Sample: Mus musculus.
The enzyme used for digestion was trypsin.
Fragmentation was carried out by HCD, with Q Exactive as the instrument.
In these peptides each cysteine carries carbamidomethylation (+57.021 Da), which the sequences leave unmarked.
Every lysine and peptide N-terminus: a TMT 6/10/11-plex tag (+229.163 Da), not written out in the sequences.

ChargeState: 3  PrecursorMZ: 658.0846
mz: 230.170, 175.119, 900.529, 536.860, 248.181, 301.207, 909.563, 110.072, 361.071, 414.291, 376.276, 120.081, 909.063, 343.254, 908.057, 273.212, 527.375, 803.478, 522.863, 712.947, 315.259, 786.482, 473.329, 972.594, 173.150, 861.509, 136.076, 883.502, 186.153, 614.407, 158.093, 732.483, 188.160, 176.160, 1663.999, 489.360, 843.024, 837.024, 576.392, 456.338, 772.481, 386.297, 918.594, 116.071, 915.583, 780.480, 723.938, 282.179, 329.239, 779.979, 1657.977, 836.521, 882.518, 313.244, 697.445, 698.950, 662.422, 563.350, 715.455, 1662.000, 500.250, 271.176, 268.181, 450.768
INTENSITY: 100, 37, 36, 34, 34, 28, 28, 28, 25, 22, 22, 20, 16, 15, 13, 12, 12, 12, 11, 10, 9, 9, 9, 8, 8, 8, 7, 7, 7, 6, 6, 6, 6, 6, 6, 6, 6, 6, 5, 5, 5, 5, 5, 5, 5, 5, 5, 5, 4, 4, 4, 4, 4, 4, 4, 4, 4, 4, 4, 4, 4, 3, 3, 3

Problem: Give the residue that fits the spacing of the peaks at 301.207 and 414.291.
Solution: Gap of 113.084 observed, consistent with residue mass 113.084 for leucine or isoleucine (L/I).

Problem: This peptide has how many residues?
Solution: A total of 14 residues.

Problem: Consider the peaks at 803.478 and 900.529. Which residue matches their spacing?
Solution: Between the peaks lies a gap of 97.051, matching proline (P), for which the residue mass is 97.053.

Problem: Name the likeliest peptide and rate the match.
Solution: {"AILSTKPPGTFLLR": "secure"}

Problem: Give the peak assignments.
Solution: 120.081 immonium F | 158.093 y1-NH3 | 175.119 y1 | 230.170 tag ion | 271.176 y2-NH3 | 273.212 a1 | 301.207 b1 | 386.297 a2 | 414.291 b2 | 450.768 y8^2 | 500.250 internal PPGTF | 527.375 b3 | 536.860 b6^2 | 614.407 b4 | 662.422 b9^2 | 697.445 b5-H2O | 712.947 b10^2 | 715.455 b5 | 779.979 y12^2 | 780.480 y12^2 iso1 | 786.482 b11^2 | 803.478 y7 | 836.521 y13^2 | 837.024 y13^2 iso1 | 843.024 b12^2 | 882.518 y8-H2O | 883.502 y8-NH3 | 900.529 y8

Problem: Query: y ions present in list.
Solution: y1, y7, y8, y12 and y13.

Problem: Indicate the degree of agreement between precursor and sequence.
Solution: +1.7 ppm, based on a calculated m/z of 658.0835.

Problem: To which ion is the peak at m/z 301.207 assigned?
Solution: Peak at m/z 301.207, assigned b1: the first residue (A), charge 1+.